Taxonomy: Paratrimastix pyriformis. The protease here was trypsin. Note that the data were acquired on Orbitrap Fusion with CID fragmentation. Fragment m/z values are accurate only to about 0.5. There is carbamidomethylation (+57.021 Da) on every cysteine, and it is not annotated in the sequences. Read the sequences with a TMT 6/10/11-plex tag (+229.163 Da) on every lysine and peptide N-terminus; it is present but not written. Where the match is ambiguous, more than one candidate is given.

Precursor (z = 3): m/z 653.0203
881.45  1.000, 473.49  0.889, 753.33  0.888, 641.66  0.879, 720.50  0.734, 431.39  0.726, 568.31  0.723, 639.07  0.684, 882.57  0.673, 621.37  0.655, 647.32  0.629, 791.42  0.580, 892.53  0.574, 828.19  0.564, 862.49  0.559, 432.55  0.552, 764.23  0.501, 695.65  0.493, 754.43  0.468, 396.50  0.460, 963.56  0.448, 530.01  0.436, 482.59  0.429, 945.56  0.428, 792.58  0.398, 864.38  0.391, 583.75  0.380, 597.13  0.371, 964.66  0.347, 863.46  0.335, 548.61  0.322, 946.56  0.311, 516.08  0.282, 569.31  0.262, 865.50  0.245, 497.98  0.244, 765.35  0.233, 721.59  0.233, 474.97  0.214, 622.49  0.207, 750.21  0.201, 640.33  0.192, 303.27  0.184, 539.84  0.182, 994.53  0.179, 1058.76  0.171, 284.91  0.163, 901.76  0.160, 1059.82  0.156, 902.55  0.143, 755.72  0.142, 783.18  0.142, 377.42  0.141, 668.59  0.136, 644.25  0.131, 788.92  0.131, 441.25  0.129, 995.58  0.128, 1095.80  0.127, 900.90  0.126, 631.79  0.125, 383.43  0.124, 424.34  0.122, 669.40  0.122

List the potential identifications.
YLDVAATIQNAHQQR
Assignment confidence: 99%

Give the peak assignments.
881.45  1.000 [y7+], 473.49  0.889 [none], 753.33  0.888 [y6+], 641.66  0.879 [none], 720.50  0.734 [b4+], 431.39  0.726 [y3+], 568.31  0.723 [y4+], 639.07  0.684 [none], 882.57  0.673 [y7+ iso1], 621.37  0.655 [b3+], 647.32  0.629 [precursor-H2O+++], 791.42  0.580 [b5+], 892.53  0.574 [none], 828.19  0.564 [b13++], 862.49  0.559 [b6+], 432.55  0.552 [none], 764.23  0.501 [b12++], 695.65  0.493 [b11++], 754.43  0.468 [y6+ iso1], 396.50  0.460 [none], 963.56  0.448 [b7+], 530.01  0.436 [b8-H2O++], 482.59  0.429 [b7++], 945.56  0.428 [none], 792.58  0.398 [none], 864.38  0.391 [none], 583.75  0.380 [y10++], 597.13  0.371 [none], 964.66  0.347 [b7+ iso1], 863.46  0.335 [b6+ iso1], 548.61  0.322 [y9++], 946.56  0.311 [none], 516.08  0.282 [none], 569.31  0.262 [y4+ iso1], 865.50  0.245 [none], 497.98  0.244 [y8++], 765.35  0.233 [none], 721.59  0.233 [b4+ iso1], 474.97  0.214 [none], 622.49  0.207 [b3+ iso1], 750.21  0.201 [none], 640.33  0.192 [none], 303.27  0.184 [y2+], 539.84  0.182 [none], 994.53  0.179 [y8+], 1058.76  0.171 [none], 284.91  0.163 [y4++], 901.76  0.160 [none], 1059.82  0.156 [none], 902.55  0.143 [none], 755.72  0.142 [none], 783.18  0.142 [y14++], 377.42  0.141 [y6++], 668.59  0.136 [none], 644.25  0.131 [none], 788.92  0.131 [none], 441.25  0.129 [y7++], 995.58  0.128 [y8+ iso1], 1095.80  0.127 [none], 900.90  0.126 [none], 631.79  0.125 [none], 383.43  0.124 [none], 424.34  0.122 [none], 669.40  0.122 [none]

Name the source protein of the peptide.
pyruvate dehydrogenase (NADP(+)) (B0F472), residues 340 to 354 (shared; other genes: 1).

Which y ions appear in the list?
y2, y3, y4, y6, y7, y8, y9, y10 and y14.